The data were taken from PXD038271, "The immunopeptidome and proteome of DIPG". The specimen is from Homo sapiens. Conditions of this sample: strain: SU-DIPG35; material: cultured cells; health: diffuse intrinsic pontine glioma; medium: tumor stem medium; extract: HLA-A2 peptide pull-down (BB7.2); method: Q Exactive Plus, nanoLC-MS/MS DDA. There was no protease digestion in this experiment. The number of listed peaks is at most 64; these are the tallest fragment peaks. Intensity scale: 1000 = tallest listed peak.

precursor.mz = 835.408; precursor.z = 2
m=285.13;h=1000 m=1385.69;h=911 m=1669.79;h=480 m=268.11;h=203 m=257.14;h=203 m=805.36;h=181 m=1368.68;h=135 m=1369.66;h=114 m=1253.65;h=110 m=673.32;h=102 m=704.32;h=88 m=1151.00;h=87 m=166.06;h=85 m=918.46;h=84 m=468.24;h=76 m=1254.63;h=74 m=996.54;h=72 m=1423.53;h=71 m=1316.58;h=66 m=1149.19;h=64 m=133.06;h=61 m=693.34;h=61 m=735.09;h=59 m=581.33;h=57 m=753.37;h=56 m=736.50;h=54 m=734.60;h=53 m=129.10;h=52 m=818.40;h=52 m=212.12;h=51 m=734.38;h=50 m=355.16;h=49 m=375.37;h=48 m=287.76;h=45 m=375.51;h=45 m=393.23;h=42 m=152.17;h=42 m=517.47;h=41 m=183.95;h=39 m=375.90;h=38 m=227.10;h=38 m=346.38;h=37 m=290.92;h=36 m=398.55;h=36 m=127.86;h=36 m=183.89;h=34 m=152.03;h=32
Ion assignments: 133.06 y1, 227.10 internal-PE, 257.14 a2, 285.13 b2, 355.16 internal-PEQ, 468.24 internal-PEQL, 581.33 internal-PEQLI, 693.34 y13²⁺, 704.32 y7, 753.37 y14-NH3²⁺, 805.36 y8, 918.46 y9, 1368.68 y13-NH3, 1385.69 y13
Assignment: FHPEQLITGKEDAAN, probable, 90%
Bonds covered: 5 of 14
Observed mass: 1668.801 Da
Residues the ladder does not order: F1-H2, P3-L6, G9-A14